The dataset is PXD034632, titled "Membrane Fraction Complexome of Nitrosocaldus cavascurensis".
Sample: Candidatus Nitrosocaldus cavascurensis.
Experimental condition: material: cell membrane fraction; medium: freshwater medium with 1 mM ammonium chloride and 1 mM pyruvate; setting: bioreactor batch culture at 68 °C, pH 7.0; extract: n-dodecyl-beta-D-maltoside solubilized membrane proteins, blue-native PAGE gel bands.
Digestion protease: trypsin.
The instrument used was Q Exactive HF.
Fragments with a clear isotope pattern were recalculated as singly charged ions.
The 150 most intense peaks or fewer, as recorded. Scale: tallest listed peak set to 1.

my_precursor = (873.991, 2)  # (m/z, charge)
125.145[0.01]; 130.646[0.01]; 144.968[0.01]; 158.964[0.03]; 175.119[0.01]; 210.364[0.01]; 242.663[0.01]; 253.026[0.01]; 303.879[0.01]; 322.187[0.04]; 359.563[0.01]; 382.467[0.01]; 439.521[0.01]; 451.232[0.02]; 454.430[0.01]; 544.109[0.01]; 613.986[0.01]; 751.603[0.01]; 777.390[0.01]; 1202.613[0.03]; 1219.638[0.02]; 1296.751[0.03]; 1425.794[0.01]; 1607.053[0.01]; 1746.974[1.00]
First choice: LTITVPSTVIRDEFR
Posterior probability: 90%
Alternatives: none found
Modified residues: none
Elemental formula: C78H131N21O24
Share of listed intensity explained: 83%
Bonds covered: 4 of 14
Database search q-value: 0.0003
Source protein: PEFG-CTERM sorting domain-containing protein (NCAV_1497, A0A2K5ASP3)
Measured neutral mass: 1745.967 Da
Order not fixed by the main ion series: L1-V5, P6-D12
What each peak is:
y1	175.119
y2	322.187
y3	451.232
y10-NH3	1202.613
y10	1219.638
b12	1296.751
b13	1425.794
prec	1746.974